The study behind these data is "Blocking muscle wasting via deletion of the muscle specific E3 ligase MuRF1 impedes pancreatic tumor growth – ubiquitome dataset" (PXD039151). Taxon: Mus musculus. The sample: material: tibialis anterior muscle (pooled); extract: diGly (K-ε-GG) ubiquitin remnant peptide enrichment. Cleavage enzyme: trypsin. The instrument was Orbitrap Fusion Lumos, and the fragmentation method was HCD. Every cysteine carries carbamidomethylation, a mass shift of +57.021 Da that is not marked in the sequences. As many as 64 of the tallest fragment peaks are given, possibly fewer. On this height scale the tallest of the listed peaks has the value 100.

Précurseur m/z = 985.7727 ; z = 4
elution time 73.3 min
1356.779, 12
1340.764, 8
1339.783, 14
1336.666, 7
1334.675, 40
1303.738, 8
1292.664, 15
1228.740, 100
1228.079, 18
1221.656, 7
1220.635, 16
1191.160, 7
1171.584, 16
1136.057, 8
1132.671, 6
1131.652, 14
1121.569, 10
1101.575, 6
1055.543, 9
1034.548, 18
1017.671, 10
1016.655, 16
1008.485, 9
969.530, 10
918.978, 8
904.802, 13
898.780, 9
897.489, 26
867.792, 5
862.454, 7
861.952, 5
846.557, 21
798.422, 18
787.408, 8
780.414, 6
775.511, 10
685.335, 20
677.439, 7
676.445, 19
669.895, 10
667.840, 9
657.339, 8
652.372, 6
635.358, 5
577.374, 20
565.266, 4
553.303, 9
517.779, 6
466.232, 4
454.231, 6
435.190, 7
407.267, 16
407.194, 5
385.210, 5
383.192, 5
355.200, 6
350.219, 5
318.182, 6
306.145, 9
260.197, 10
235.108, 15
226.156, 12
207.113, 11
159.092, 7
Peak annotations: 159.092 = imm. W; 207.113 = a2; 226.156 = int. PK; 235.108 = b2; 260.197 = y2; 306.145 = b3; 318.182 = int. GIF; 350.219 = int. HLV; 355.200 = int. KQ[Deamidated]P; 383.192 = int. PDGI; 385.210 = int. AAEL; 407.194 = a4; 407.267 = y3; 435.190 = b4; 454.231 = int. PDGIA; 517.779 = b9(2+); 553.303 = int. PDGIAV; 577.374 = y5; 657.339 = a6; 667.840 = b11(2+); 676.445 = y6; 685.335 = b6; 775.511 = y7; 780.414 = b13(2+); 798.422 = b7; 846.557 = y8; 861.952 = b14(2+); 862.454 = b14(2+)+i; 897.489 = b8; 904.802 = b23(3+); 918.978 = b15(2+); 969.530 = y26(3+); 1016.655 = y10; 1034.548 = b9; 1136.057 = b19(2+); 1171.584 = b20(2+); 1191.160 = y22(2+); 1220.635 = b10; 1228.740 = y12; 1303.738 = y24(2+); 1334.675 = b11; 1339.783 = y13-H2O; 1340.764 = y13-NH3
Leading candidate: YAAELHLVHWNPKYNTFGEALKQ[Deamidated]PDGIAVVGIFLK
How sure: 0.35
Close rivals: YAAELHLVHWNPKYNTFGEALKQPDGIAVVGIFLK at M+1 0.10; YAAELHLVHWNPKYN[Deamidated]TFGEALKQPDGIAVVGIFLK 0.10; anything else 0.45
Precursor neutral mass: 3939.062 Da